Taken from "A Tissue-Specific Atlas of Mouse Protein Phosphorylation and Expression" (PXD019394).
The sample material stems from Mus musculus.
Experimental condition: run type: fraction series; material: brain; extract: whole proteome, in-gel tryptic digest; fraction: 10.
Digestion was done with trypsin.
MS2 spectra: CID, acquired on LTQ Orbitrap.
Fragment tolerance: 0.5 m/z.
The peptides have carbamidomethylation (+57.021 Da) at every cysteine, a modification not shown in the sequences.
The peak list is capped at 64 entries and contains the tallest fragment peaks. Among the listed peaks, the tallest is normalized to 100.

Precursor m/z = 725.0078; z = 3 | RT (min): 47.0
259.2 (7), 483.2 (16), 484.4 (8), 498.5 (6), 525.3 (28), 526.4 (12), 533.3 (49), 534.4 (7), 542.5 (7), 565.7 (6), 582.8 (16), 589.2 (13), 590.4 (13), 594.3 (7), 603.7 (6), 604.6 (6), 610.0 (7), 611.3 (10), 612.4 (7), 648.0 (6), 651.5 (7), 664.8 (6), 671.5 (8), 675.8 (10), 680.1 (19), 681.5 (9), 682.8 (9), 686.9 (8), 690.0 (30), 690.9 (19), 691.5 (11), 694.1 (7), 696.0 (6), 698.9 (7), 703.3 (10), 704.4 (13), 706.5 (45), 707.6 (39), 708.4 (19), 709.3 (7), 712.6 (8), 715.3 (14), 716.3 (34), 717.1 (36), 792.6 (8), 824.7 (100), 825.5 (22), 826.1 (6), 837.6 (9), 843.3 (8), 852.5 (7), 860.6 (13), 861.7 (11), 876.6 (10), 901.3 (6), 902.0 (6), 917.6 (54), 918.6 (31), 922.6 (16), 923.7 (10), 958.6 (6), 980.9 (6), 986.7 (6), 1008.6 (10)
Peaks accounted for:
b6	525.3
b6 isotope	526.4
y11^2	648.0
y12^2	691.5
b15^2	703.3
b9	792.6
y15^2	824.7
y18^2	958.6
b11	1008.6
Match: VTGAPVPAVSEPQDGDDFQ[+0.9840]SR (0.35); or VTGAPVPAVSEPQDGDDFQSR picked at isotope +1 (0.20); or anything else (0.45)
Precursor neutral mass: 2172.002 Da